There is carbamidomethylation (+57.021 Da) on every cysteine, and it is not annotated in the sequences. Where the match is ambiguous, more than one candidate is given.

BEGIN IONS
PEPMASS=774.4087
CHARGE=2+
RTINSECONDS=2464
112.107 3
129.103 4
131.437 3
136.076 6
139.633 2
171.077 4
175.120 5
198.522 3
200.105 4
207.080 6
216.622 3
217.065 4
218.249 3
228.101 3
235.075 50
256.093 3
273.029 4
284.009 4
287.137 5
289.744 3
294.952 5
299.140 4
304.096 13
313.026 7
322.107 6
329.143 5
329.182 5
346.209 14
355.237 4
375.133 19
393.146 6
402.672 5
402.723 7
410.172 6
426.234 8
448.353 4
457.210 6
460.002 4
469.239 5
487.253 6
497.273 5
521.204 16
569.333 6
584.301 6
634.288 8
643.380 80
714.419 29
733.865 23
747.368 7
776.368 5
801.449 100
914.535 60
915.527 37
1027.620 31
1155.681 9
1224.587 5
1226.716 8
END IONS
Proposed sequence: M(+15.99)SSAQLISAPSLQAK (99%)
Source protein: Transcriptional enhancer factor TEF-4 (TEAD2, Q15562)
Marked peaks: 129.103 -> y1-H2O; 171.077 -> b2-CH4SO; 200.105 -> internal AQ; 207.080 -> a2; 217.065 -> b2-H2O; 235.075 -> b2; 287.137 -> internal SAQ; 304.096 -> b3-H2O; 322.107 -> b3; 329.182 -> y3-NH3; 346.209 -> y3; 355.237 -> internal QLI; 375.133 -> b4-H2O; 393.146 -> b4; 426.234 -> internal PSLQ; 497.273 -> internal PSLQA; 521.204 -> b5; 569.333 -> y11-H2O²⁺; 634.288 -> b6; 643.380 -> y6; 714.419 -> y7; 747.368 -> b7; 801.449 -> y8; 914.535 -> y9; 1027.620 -> y10; 1155.681 -> y11; 1226.716 -> y12

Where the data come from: Organism(s): Homo sapiens. Fragmentation by HCD.